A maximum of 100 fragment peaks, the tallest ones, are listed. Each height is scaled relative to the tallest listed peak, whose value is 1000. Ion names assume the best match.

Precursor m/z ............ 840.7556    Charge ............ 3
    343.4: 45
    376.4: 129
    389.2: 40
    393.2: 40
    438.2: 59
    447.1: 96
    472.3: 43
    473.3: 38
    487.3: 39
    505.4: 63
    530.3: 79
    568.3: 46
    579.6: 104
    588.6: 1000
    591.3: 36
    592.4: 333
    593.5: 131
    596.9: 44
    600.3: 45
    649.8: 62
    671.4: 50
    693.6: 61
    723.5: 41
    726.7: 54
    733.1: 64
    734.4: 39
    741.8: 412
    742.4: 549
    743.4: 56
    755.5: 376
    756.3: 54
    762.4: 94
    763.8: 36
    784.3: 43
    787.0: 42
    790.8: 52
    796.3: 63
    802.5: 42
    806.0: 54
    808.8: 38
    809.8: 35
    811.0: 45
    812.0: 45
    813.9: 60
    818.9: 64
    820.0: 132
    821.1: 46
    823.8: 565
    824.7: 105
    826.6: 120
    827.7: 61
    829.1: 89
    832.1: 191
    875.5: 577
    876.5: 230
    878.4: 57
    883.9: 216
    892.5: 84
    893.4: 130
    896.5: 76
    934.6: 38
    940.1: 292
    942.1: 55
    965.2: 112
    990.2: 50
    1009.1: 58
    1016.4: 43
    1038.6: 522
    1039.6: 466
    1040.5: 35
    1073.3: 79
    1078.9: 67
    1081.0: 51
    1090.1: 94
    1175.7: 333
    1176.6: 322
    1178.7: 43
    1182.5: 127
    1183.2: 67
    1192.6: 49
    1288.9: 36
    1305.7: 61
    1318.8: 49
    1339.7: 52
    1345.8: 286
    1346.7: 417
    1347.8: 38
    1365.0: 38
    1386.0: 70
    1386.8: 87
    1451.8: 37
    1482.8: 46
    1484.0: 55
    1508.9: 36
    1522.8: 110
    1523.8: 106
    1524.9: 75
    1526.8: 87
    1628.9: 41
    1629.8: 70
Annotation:
  376.4 y1 +K[TMT6plex]
  505.4 y2 +E
  592.4 y3 +S
  755.5 y4 +Y
  892.5 y5 +H
  447.1 y5++
  1175.7 y8 +PGE
  588.6 y8++
  1288.9 y9 +L
  693.6 y10++ +P
  823.8 y12++ +YP
  343.4 b1 +[TMT6plex]-I
  472.3 b2 +E
  600.3 b3 +Q
  875.5 b5 +C[Carbamidomethyl]D
  1038.6 b6 +Y
  1345.8 b9 +PPL
  883.9 b13++
  965.2 b14++ +Y
  579.6 y8-H2O++
  741.8 y11++ or b11-H2O++
  593.5 y3 isotope
  756.3 y4 isotope
  876.5 b5 isotope
Ranked matches:
- [TMT6plex]-IEQC[Carbamidomethyl]DYPPLPGEHYSEK[TMT6plex] [0.99]
Chemical formula: C107[13C]8H172N24[15N]2O35S
Calculated mass: 2519.2408 Da
Error: +1.6 ppm
Intensity explained: 48%
Cleavages seen: 13 of 16
Observed mass: 2519.245 Da
Stretches of unproven order: C4-D5, P10-E12

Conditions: The biological source of the sample is Homo sapiens. Recorded for this sample: run type: fraction series; strain: Jurkat; material: cells; health: T-cell acute lymphoblastic leukemia cell line; time: 4 hours; tmt channels: vehicle (DMSO) x3, ALV1 1 µM, ALV2 1 µM; fraction: 15. Proteins were digested with trypsin. The mass spectrometer used was Orbitrap Fusion Lumos, with CID as the fragmentation method. Fragment tolerance: 0.5 m/z.